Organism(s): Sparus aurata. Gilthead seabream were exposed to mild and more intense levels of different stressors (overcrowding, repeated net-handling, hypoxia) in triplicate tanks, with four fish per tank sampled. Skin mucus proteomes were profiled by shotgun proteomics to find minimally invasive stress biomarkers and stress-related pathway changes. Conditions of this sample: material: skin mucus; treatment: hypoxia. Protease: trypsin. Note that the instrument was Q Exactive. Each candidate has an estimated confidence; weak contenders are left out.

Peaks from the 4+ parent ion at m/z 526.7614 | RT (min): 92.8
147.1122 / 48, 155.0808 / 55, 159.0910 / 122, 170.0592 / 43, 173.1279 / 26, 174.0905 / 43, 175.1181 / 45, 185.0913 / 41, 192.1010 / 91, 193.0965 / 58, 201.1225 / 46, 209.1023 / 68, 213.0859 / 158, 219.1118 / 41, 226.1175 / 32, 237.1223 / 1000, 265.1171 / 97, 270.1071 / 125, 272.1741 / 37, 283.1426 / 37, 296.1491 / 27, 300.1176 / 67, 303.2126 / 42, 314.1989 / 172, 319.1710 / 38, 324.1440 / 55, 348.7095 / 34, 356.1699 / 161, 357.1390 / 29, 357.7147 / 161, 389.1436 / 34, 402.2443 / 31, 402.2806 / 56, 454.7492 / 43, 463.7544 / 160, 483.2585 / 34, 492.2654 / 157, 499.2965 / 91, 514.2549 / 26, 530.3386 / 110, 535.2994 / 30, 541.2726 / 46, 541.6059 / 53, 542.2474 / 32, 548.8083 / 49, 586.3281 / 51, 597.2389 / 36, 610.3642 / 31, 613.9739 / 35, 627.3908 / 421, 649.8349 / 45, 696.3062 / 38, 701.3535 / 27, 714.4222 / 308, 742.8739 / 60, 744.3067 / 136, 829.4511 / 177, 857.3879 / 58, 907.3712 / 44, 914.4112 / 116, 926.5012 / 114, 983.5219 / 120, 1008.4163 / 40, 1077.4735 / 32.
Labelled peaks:
- y1+, 147.1122
- y2+, 303.2126
- y3+, 402.2806
- y4+, 530.3386
- y5+, 627.3908
- y5++, 314.1989
- y6+, 714.4222
- y6++, 357.7147
- y7+, 829.4511
- y8+, 926.5012
- y8++, 463.7544
- y9+, 983.5219
- y9++, 492.2654
- y10++, 548.8083
- y12++, 649.8349
- y13++, 742.8739
- y14+++, 541.2726
- y16+++, 613.9739
- b2+, 265.1171
- b8+, 1008.4163
- y5-NH3+, 610.3642
- y6-H2O++, 348.7095
- y8-H2O++, 454.7492
- y9-H2O++, 483.2585
- a2+, 237.1223
- GP internal, 155.0808
- SP internal, 185.0913
- AH internal, 209.1023
- PD internal, 213.0859
- FA internal, 219.1118
- PQ internal, 226.1175
- GPD internal, 270.1071
- HW-CO internal, 296.1491
- PDS internal, 300.1176
- HW internal, 324.1440
- FAH internal, 356.1699
- GPDS internal, 357.1390
- WSD internal, 389.1436
- FAHW internal, 542.2474
- imm W, 159.0910
- y14+++ iso1, 541.6059
Proposed peptide: TYFAHWSDLGPDSPQVRK (99%)
Molecular formula: C96H138N26O28
Monoisotopic mass: 2103.0174 Da
Matched intensity: 80%
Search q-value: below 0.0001
Protein: Alpha-2 globin (Q19LH2)
Measured neutral mass: 2103.016 Da
Stretches of unproven order: T1-Y2, F3-A4, S7-D8